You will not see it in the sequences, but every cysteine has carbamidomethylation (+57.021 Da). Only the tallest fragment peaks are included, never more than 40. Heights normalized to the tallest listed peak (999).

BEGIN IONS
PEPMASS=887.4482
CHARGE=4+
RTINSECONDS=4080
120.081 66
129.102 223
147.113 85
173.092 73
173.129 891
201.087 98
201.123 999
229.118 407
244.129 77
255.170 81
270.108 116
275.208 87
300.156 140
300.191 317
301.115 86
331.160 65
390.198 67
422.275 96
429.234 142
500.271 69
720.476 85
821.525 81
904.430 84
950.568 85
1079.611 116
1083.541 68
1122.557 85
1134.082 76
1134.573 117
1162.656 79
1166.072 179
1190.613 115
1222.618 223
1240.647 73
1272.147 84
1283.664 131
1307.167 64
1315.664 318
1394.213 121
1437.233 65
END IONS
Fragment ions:
| m/z | ion |
|---|---|
| 147.113 | y1+ |
| 275.208 | y2+ |
| 422.275 | y3+ |
| 720.476 | y6+ |
| 821.525 | y7+ |
| 950.568 | y8+ |
| 1079.611 | y9+ |
| 1122.557 | y19++ |
| 1166.072 | y20++ |
| 1222.618 | y21++ |
| 1272.147 | y22++ |
| 1315.664 | y23++ |
| 1437.233 | y26++ |
| 201.123 | b2+ |
| 300.191 | b3+ |
| 429.234 | b4+ |
| 500.271 | b5+ |
| 129.102 | y1-H2O+ |
| 1190.613 | y21-CH4SO++ |
| 1283.664 | y23-CH4SO++ |
| 173.129 | a2+ |
| 173.092 | internal-EA-CO |
| 201.087 | internal-EA |
| 229.118 | internal-VE |
| 244.129 | internal-SGV |
| 300.156 | internal-VEA |
| 331.160 | internal-SSGV |
| 120.081 | immonium F |
Suggested sequence: SLVEASSSGVSVLSLCEKGDAM(ox)IMEETGKIFKK
Est. probability: 0.50
Not ruled out: SLVEASSSGVSVLSLCEKGDAMIM(ox)EETGKIFKK, 0.45
The site of the modification is ambiguous.
Protein match: Proliferation-associated protein 2G4 (PA2G4, Q9UQ80); Position in protein: 34-66; Taxon: Homo sapiens; Measured neutral mass: 3545.764 Da

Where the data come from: Biological source: Homo sapiens. Protein cleavage by trypsin. The method of fragmentation was HCD.